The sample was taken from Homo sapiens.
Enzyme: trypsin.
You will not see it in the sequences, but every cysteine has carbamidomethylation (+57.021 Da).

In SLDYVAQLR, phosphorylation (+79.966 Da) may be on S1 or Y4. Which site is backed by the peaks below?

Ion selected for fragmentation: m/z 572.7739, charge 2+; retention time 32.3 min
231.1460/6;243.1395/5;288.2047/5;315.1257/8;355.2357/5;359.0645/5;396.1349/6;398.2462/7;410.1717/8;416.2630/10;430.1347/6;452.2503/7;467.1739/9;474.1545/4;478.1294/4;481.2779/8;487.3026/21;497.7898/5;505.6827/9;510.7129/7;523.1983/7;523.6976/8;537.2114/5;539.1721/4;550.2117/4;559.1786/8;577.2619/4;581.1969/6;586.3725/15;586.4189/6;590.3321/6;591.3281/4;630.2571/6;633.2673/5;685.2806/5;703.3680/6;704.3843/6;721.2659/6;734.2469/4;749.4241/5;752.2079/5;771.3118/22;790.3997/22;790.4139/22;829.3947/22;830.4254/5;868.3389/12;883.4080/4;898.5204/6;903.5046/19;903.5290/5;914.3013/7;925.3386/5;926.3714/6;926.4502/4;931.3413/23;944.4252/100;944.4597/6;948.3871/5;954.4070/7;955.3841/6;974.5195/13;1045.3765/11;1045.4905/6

Site = Y4; peptide = SLDY[Phospho]VAQLR. A fit to y6 at 829.3947 and y7 at 944.4252 is obtained with Y4 and not with S1.

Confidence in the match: 99%
Assigned peaks: 288.2047 -> y2, 416.2630 -> y3, 487.3026 -> y4, 586.3725 -> y5, 829.3947 -> y6, 944.4252 -> y7, 559.1786 -> b4